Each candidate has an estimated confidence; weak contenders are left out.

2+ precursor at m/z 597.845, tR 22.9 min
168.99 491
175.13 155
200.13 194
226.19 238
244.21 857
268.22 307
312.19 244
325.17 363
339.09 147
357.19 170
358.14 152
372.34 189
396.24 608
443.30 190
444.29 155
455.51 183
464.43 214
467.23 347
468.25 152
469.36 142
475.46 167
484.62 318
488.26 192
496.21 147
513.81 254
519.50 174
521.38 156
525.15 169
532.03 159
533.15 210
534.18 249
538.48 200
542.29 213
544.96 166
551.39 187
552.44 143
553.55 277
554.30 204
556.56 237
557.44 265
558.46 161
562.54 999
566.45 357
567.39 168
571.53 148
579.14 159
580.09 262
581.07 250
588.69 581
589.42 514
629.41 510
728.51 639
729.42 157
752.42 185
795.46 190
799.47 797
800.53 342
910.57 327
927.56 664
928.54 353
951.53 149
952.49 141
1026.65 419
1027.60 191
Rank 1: APVQAVGEAKPK
How sure: 0.99
Mods: none
Calculated mass: 1193.6768 Da
Fragment annotation: 244.21 is y2 | 372.34 is y3 | 443.30 is y4 | 629.41 is y6 | 728.51 is y7 | 799.47 is y8 | 927.56 is y9 | 464.43 is y9^2 | 1026.65 is y10 | 513.81 is y10^2 | 562.54 is y11^2 | 268.22 is b3 | 396.24 is b4 | 467.23 is b5 | 566.45 is b6 | 752.42 is b8 | 951.53 is b10 | 226.19 is y2-H2O | 795.46 is a9 | 588.69 is parent-H2O^2 | 567.39 is b6 13C | 729.42 is y7 13C | 800.53 is y8 13C | 928.54 is y9 13C | 1027.60 is y10 13C

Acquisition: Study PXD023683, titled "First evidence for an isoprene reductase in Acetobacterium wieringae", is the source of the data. Conditions of this sample: organism: enrichment culture (Acetobacterium wieringae and Comamonas sp.); material: cells; medium: H2/bicarbonate minimal medium; treatment: no isoprene; time: 10 days. Digestion of the proteins employed trypsin. How were the spectra acquired? On Orbitrap Fusion Lumos, using HCD. Fragments were measured at unit resolution, so match them within 0.5 m/z.